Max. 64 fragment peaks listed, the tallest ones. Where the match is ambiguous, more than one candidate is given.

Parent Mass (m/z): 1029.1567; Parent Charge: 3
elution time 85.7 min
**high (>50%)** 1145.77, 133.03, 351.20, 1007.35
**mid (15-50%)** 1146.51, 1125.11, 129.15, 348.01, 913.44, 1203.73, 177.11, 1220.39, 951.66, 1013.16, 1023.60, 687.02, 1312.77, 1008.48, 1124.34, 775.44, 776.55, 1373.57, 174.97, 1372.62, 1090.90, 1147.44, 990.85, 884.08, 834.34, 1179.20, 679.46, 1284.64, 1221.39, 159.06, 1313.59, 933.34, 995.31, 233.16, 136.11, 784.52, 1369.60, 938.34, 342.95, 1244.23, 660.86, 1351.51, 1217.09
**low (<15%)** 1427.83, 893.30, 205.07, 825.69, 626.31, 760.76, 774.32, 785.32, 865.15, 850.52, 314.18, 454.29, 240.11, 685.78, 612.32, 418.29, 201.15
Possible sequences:
* TMDIGGDKELPYMNFPKEENPFLGWR at M+1, weak
* TMDIGGDKELPYMN(+0.98)FPKEENPFLGWR, very weak
A deamidated peptide is hard to tell from a heavier isotope of the unmodified one.
Measured neutral mass: 3084.448 Da (M+1 peak)
Fragment annotation (top candidate): imm(Y) at 136.11; imm(W) at 159.06; y1 at 174.97; a2 at 205.07; b2 at 233.16; b3 at 348.01; y3 at 418.29; b12^2 at 660.86; y11^2 at 687.02; b14-H2O^2 at 774.32; y6 at 775.44; y23^3 at 913.44; y24^3 at 951.66; y25^3 at 995.31; y16^2 at 1013.16; y18-H2O^2 at 1125.11; b20-H2O^2 at 1146.51; b21^2 at 1203.73; y22^2 at 1312.77; y23^2 at 1369.60; y11 at 1372.62; y11 iso1 at 1373.57

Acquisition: Digestion was done with trypsin. For these measurements the instrument was Orbitrap Fusion and fragmentation was done by HCD. MS2 resolution: low (0.5 m/z tolerance).